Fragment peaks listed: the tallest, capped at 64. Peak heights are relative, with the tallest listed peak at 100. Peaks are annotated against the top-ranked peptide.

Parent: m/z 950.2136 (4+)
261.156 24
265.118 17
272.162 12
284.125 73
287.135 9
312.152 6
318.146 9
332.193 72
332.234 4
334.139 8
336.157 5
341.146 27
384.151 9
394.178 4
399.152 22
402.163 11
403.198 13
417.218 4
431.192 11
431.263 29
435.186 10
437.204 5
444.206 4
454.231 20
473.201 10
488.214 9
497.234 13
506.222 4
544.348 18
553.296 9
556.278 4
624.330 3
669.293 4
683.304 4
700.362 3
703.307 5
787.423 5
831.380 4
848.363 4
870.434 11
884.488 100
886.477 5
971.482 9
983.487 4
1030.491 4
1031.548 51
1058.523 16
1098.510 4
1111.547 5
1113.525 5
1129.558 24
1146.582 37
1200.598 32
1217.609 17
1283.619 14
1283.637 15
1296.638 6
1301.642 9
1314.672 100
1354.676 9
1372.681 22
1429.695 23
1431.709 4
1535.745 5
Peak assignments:
m/z 1314.672: y12
m/z 884.488: y8
m/z 284.125: int(DPA)
m/z 332.193: y3
m/z 1031.548: y9
m/z 1146.582: y10
m/z 1200.598: b12
m/z 431.263: y4
m/z 341.146: int(PNE)
m/z 261.156: y2
m/z 1129.558: b11
m/z 1429.695: y13
m/z 399.152: int(DPAD)
m/z 1372.681: b14
m/z 454.231: int(PNEL)
m/z 544.348: y5
m/z 1217.609: y11
m/z 265.118: int(TY)
m/z 1058.523: b10
m/z 1283.637: b13-H2O
m/z 272.162: b3
m/z 402.163: int(DANT)
m/z 870.434: b8
m/z 431.192: int(PADF)
m/z 435.186: int(TFAD)
m/z 287.135: int(ANT)
m/z 553.296: int(PNELV)
m/z 318.146: int(TAY-H2O)
m/z 488.214: int(FPNE)
m/z 1301.642: b13
m/z 1354.676: b14-H2O
m/z 971.482: b9
m/z 334.139: int(FAD)
m/z 1296.638: y12-H2O
m/z 787.423: y7
m/z 1111.547: b11-H2O
m/z 437.204: int(TAYT)
m/z 336.157: int(TAY)
m/z 1535.745: b15
m/z 417.218: b4-H2O
m/z 444.206: int(NTID)
m/z 556.278: b11-H2O++
m/z 624.330: int(PNELVA)
Peptide call: AVTYQLGHTSAATAYTFADANTIDPADFPNELVANK (firm, 99%)
Modifications: none | Mass error: +0.9 ppm | Share of listed intensity explained: 88% | Organism: Sordaria macrospora | Observed mass: 3796.825 Da | Order taken from the database: A1-T3, Y4-H8, T16-I23, N30-E31, N35-K36

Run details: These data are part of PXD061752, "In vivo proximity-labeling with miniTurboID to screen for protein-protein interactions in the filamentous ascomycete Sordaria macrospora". Material from Sordaria macrospora was analysed. Conditions of this sample: material: mycelium, biotin affinity-enriched proteins; medium: Biomalt maize medium. Cleavage enzyme: trypsin. The instrument in this experiment was Q Exactive HF. Fragment m/z values are singly charged equivalents where a charge could be assigned, and as recorded otherwise.